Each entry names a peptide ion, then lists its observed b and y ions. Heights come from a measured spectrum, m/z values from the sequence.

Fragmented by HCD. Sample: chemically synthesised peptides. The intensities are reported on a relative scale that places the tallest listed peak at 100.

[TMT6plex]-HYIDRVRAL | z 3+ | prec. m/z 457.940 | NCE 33
132.102 13 (y1)
184.118 11 (b1++)
203.139 11 (y2)
265.650 21 (b2++)
307.708 94 (y5++)
322.192 5 (b3++)
359.240 6 (y3)
365.222 6 (y6++)
367.229 100 (b1)
379.705 10 (b4++)
421.764 6 (y7++)
503.296 21 (y8++)
507.290 6 (b6++)
530.292 68 (b2)
614.410 11 (y5)
643.377 7 (b3)
758.403 40 (b4)

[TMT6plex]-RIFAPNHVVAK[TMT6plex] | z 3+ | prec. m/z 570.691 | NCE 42
323.716 2 (b3++)
359.234 6 (b4++)
376.276 65 (y1)
386.271 10 (b1)
391.758 3 (y5++)
407.760 10 (b5++)
447.313 63 (y2)
464.782 39 (b6++)
533.311 45 (b7++)
546.381 100 (y3)
582.846 5 (b8++)
645.450 31 (y4)
717.461 12 (b4)
782.509 4 (y5)
814.514 4 (b5)
928.557 60 (b6)
1065.615 4 (b7)

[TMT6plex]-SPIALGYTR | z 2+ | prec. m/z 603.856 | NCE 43
175.119 88 (y1)
276.167 15 (y2)
317.202 100 (b1)
414.255 6 (b2)
439.230 6 (y3)
496.251 18 (y4)
527.339 44 (b3)
598.376 84 (b4)
609.336 13 (y5)
680.373 24 (y6)
711.460 21 (b5)
768.482 44 (b6)
793.457 9 (y7)
890.509 55 (y8)
931.545 5 (b7)

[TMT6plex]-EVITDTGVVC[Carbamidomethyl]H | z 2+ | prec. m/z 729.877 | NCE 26
156.077 60 (y1)
316.107 80 (y2)
359.213 7 (b1)
415.176 28 (y3)
458.281 8 (b2)
514.244 3 (y4)
571.266 5 (y5)
571.365 15 (b3)
672.313 27 (y6)
672.413 5 (b4)
787.440 47 (b5)
945.509 56 (b7)
1001.472 4 (y9)
1044.578 91 (b8)
1100.541 6 (y10)
1143.646 100 (b9)
1303.677 53 (b10)

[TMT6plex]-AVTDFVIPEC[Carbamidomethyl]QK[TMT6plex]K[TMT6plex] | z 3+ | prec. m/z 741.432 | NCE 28
301.207 33 (b1)
367.270 2 (y2++)
376.276 19 (y1)
400.276 21 (b2)
431.300 3 (y3++)
501.323 8 (b3)
511.315 16 (y4++)
575.836 2 (y5++)
616.350 71 (b4)
624.363 100 (y6++)
680.905 21 (y7++)
730.439 5 (y8++)
733.534 8 (y2)
763.419 68 (b5)
803.973 18 (y9++)
861.487 5 (y10++)
862.487 68 (b6)
912.010 10 (y11++)
924.010 3 (b12++)
961.545 6 (y12++)
975.571 42 (b7)
1021.623 8 (y4)
1150.665 7 (y5)
1201.667 4 (b9)
1247.718 96 (y6)
1360.802 11 (y7)
1459.871 4 (y8)

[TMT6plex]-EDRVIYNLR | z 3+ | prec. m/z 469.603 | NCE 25
175.119 41 (y1)
283.158 5 (y4++)
288.203 5 (y2)
315.674 63 (b3++)
339.700 4 (y5++)
359.213 44 (b1)
365.208 51 (b4++)
389.235 4 (y6++)
402.246 13 (y3)
421.750 16 (b5++)
467.285 100 (y7++)
474.240 52 (b2)
503.282 15 (b6++)
524.799 96 (y8++)
560.303 74 (b7++)
565.309 54 (y4)
616.845 59 (b8++)
678.393 33 (y5)
777.462 31 (y6)
1119.600 3 (b7)